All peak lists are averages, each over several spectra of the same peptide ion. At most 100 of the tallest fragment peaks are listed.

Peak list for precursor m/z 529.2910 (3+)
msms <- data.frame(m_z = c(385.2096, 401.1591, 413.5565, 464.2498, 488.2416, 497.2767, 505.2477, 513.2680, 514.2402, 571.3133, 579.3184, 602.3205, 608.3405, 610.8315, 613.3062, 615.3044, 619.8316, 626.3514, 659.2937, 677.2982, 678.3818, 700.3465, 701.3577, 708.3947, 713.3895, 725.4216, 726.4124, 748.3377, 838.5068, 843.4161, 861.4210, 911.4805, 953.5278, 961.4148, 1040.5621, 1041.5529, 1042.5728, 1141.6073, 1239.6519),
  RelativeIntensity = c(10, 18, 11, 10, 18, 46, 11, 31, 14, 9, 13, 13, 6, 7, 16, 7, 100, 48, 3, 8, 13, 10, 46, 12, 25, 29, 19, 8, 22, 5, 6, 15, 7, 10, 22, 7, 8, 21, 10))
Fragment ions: 385.2096 -> y3+ +THK; 513.2680 -> y4+ +Q; 626.3514 -> y5+ +I; 725.4216 -> y6+ +V; 838.5068 -> y7+ +L; 953.5278 -> y8+ +D; 1040.5621 -> y9+ +S; 1141.6073 -> y10+ +T; 571.3133 -> y10++; 619.8316 -> y11++ +P; 413.5565 -> y11+++; 701.3577 -> y12++ +Y; 748.3377 -> b7+; 861.4210 -> b8+ +L; 608.3405 -> y5-H2O+; 708.3947 -> y6-NH3+; 610.8315 -> y11-H2O++; 615.3044 -> b6-H2O+; 843.4161 -> b8-H2O+; 401.1591 -> PTSD internal; 514.2402 -> PTSDL internal; 613.3062 -> PTSDLV internal; 726.4124 -> y6+ 13C; 1041.5529 -> y9+ 13C; 1042.5728 -> y9+ 13C2
Peptide call: IAYPTSDLVIQTHK [very high, 99%]
Modified residues: none; Chemical formula: C72H116N18O22; Calculated monoisotopic mass: 1584.8512 Da; Matched intensity: 71%; Backbone bonds with an ion: 10 of 13; Residues the ladder does not order: I1-A2, T12-K14

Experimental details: Biological source: Zea mays. The method of fragmentation was CID.